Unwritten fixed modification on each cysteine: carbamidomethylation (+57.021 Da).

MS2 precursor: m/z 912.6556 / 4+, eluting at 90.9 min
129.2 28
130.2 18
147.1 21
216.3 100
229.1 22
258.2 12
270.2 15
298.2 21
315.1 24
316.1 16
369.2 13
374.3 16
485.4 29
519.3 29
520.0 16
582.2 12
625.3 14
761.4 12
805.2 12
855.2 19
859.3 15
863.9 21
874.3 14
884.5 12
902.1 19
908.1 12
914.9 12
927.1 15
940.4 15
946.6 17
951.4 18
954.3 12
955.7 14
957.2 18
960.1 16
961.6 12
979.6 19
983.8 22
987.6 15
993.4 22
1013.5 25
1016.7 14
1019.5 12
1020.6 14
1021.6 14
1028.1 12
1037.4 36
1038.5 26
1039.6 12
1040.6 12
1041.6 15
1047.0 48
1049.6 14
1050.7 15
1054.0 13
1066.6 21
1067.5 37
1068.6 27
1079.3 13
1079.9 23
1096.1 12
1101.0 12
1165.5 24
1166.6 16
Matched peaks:
147.1 y1 +K
374.3 y3 +NI
940.4 y8
1037.4 y9 +P
519.3 y9++
216.3 b2 +TN
315.1 b3 +V
951.4 b16++
129.2 y1-H2O
298.2 b3-NH3
1038.5 y9 iso1
Likeliest peptide: TNVTS(ph)VLDDRSEHLS(ph)SHDVDNEPHDNSINIK
Confidence: less likely
Not ruled out: TNVTS(ph)VLDDRSEHLSS(ph)HDVDNEPHDNSINIK (less likely); TNVT(ph)S(ph)VLDDRSEHLSSHDVDNEPHDNSINIK (less likely); TNVTS(ph)VLDDRS(ph)EHLSSHDVDNEPHDNSINIK (less likely)
Observed mass: 3646.593 Da

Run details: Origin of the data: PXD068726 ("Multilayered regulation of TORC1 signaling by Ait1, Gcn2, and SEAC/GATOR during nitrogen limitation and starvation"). Taxonomy: Saccharomyces cerevisiae. Digestion of the proteins employed trypsin. The mass spectrometer used for acquisition was Orbitrap Fusion Lumos. Expect fragment mass errors of up to 0.5 m/z.